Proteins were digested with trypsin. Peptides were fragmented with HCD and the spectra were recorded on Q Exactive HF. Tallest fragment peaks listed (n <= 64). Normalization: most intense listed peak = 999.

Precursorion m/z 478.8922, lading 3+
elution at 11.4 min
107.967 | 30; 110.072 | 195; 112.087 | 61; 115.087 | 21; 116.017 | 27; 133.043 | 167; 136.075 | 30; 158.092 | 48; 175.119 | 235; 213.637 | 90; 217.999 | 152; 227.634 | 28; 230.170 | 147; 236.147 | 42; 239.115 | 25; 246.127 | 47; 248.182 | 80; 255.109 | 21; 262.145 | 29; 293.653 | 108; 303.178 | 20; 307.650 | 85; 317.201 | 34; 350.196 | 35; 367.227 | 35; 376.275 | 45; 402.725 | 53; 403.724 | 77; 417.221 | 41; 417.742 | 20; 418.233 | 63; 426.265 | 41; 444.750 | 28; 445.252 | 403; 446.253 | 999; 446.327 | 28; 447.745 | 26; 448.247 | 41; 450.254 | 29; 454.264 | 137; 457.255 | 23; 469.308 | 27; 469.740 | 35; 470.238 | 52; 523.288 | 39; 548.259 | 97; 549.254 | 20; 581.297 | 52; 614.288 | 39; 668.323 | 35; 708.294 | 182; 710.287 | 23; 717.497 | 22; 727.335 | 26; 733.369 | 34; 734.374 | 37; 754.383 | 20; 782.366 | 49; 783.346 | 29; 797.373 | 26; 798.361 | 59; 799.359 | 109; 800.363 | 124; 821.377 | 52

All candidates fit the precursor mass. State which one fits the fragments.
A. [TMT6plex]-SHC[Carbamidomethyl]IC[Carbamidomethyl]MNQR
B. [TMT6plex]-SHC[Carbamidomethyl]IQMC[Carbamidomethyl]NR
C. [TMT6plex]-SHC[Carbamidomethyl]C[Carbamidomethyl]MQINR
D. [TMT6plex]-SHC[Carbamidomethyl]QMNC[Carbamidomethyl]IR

A
A count of matched b and y ions gives 11 for A, 8 for B, 7 for C and 7 for D.

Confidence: 0.99
Interpreted peaks: {"175.119": "y1", "303.178": "y2", "417.221": "y3", "548.259": "y4", "708.294": "y5", "821.377": "y6", "317.201": "b1", "454.264": "b2", "227.634": "b2²⁺", "614.288": "b3", "307.650": "b3²⁺", "158.092": "y1-NH3", "426.265": "a2", "110.072": "imm(H)", "112.087": "imm(R-NH3)", "133.043": "imm(C(cam))", "230.170": "intact tag"}